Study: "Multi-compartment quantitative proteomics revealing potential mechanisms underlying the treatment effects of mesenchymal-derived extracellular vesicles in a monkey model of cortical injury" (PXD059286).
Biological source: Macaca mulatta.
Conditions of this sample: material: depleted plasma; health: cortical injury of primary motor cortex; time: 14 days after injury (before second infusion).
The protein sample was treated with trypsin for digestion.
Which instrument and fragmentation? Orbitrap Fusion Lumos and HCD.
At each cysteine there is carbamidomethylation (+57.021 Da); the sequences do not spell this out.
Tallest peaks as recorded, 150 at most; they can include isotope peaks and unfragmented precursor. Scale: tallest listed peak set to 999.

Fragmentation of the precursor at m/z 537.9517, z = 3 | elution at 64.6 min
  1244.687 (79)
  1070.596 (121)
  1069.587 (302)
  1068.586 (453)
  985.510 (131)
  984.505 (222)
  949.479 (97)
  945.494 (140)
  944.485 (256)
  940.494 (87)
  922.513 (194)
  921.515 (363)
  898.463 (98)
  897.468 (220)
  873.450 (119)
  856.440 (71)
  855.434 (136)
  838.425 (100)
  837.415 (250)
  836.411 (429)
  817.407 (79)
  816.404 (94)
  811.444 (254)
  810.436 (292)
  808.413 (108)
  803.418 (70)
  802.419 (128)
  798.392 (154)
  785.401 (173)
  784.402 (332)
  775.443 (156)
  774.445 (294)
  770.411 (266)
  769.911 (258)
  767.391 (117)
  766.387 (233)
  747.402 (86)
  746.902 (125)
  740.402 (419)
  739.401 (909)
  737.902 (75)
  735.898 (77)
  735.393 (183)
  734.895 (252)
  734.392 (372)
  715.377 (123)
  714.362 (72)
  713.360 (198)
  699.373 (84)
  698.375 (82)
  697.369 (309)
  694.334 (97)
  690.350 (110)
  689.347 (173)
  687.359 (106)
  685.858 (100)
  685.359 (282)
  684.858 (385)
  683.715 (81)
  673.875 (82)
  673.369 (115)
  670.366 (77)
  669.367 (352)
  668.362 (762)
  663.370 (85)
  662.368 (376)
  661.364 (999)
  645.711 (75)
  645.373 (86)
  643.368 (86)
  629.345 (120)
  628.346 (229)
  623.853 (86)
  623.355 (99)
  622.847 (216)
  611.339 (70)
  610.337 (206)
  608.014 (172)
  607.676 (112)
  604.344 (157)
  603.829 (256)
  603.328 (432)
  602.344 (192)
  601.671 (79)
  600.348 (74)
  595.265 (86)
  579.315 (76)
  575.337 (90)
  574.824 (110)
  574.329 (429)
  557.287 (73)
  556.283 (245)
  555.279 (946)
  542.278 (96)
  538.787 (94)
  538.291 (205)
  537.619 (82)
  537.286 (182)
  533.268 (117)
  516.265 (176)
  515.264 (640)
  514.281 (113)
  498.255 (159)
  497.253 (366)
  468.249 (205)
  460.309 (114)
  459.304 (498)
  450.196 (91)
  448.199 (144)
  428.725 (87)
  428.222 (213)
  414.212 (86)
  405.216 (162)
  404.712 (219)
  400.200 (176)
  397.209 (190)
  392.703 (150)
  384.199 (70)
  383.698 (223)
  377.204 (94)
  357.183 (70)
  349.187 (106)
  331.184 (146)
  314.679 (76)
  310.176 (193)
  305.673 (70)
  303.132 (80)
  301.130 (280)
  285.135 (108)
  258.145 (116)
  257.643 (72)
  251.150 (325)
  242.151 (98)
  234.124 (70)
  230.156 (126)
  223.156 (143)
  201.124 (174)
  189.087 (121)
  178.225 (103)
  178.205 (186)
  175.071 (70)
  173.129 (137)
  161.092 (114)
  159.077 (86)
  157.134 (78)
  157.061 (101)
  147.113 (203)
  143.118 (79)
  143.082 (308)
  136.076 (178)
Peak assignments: 147.113 y1; 310.176 y2; 397.209 y3; 468.249 y4; 555.279 y5; 668.362 y6; 739.401 y7; 810.436 y8; 897.468 y9; 984.505 y10; 737.902 y14++; 251.150 b2; 414.212 b3; 515.264 b4; 628.346 b5; 314.679 b5++; 715.377 b6; 802.419 b7; 873.450 b8; 944.485 b9; 497.253 b4-H2O; 610.337 b5-H2O; 305.673 b5-H2O++; 697.369 b6-H2O; 349.187 b6-H2O++; 784.402 b7-H2O; 392.703 b7-H2O++; 855.434 b8-H2O; 428.222 b8-H2O++; 223.156 a2; 600.348 a5; 157.061 SS-H2O internal; 159.077 SA internal; 173.129 IS-CO internal; 175.071 SS internal; 201.124 IS internal; 136.076 Y immonium; 428.725 b8-H2O++ M+1; 498.255 b4-H2O M+1; 516.265 b4 M+1; 556.283 y5 M+1; 557.287 y5 M+2; 611.339 b5-H2O M+1; 629.345 b5 M+1; 669.367 y6 M+1; 670.366 y6 M+2; 698.375 b6-H2O M+1; 740.402 y7 M+1; 785.401 b7-H2O M+1; 803.418 b7 M+1; 811.444 y8 M+1; 856.440 b8-H2O M+1; 945.494 b9 M+1; 985.510 y10 M+1
Match: HIYTISSAALSASYK (99%)
Elemental formula: C73H114N18O23 | Mass error: +1.8 ppm | Matched intensity: 42% | Bond coverage: 14 of 14
Probable second peptide in the scan: AAVYHFFISDGVRK, 3+, precursor 537.29. Ions: 143.082 b2; 242.151 b3; 405.216 b4; 459.304 y4; 574.329 y5; 661.364 y6; 774.445 y7; 836.411 b7; 921.515 y8; 1068.586 y9